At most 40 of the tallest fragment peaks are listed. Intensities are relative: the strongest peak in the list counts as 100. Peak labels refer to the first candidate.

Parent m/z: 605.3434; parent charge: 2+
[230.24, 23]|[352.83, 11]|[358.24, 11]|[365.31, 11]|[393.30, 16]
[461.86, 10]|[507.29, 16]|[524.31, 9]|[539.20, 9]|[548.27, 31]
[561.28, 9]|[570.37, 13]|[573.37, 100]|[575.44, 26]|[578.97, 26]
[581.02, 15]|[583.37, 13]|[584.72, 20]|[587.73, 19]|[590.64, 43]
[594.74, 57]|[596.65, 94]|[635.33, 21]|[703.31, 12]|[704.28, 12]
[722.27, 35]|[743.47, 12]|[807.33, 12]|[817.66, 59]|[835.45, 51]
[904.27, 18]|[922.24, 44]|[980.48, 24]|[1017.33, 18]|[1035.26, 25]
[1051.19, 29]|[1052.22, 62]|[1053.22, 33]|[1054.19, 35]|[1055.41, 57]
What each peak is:
y5	575.44
y6	703.31
y7	817.66
b1	393.30
b2	507.29
b3	635.33
b4	722.27
b5	835.45
b6	922.24
y3-17	358.24
b4-18	704.28
a1	365.31
p-18(2+)	596.65
Call: (tmt)-YNQSISLR
ID confidence: 0.99
Theoretical neutral mass: 1208.6716 Da
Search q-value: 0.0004
Organism: Homo sapiens
Observed mass: 1208.672 Da
Stretches of unproven order: L7-R8

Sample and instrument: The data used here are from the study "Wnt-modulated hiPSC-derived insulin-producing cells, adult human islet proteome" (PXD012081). The sample material stems from Homo sapiens. Conditions of this sample: run type: fraction series; material: hiPSC-derived pancreatic endocrine cells and adult pancreatic islets (mixed in TMT pool); extract: basic pH reversed-phase peptide fraction. Digestion enzyme: trypsin. Note that the data were acquired on Orbitrap Fusion with CID fragmentation. The fragment scans are low resolution (about ±0.5 m/z).